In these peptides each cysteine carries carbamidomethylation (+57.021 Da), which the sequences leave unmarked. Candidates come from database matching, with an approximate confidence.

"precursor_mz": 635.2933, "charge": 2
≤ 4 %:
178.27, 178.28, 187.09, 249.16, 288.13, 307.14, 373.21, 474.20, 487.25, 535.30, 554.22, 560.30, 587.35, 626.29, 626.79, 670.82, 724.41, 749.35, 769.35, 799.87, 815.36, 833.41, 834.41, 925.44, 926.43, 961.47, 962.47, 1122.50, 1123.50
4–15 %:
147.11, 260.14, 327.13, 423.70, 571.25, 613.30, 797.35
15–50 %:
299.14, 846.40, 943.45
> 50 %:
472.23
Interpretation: YYPPDFNPEK (prob. 99%)
Modifications: none | Formula: C61H80N12O18 | Calculated mass: 1268.5714 Da | Mass error: +0.5 ppm | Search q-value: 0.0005 | Precursor neutral mass: 1268.572 Da | Residues whose order the peaks leave open: D5-F6, P8-E9
Marked peaks: y8(2+) 472.23; y8 943.45; a2 299.14; y7 846.40; y7(2+) 423.70; int. PPDFN 571.25; b2 327.13; y1 147.11; y6 749.35; y3 373.21; prec-H2O(2+)+i 626.79; prec-H2O(2+) 626.29; y8-H2O 925.44; int. PDFN 474.20; y4 487.25; y8-NH3 926.43

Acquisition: The study covers Homo sapiens and Mus musculus. Recorded for this sample: genotype: JMJD5 wild type. Proteolysis was carried out with trypsin. Spectra were acquired by HCD fragmentation; the instrument was Orbitrap Fusion Lumos.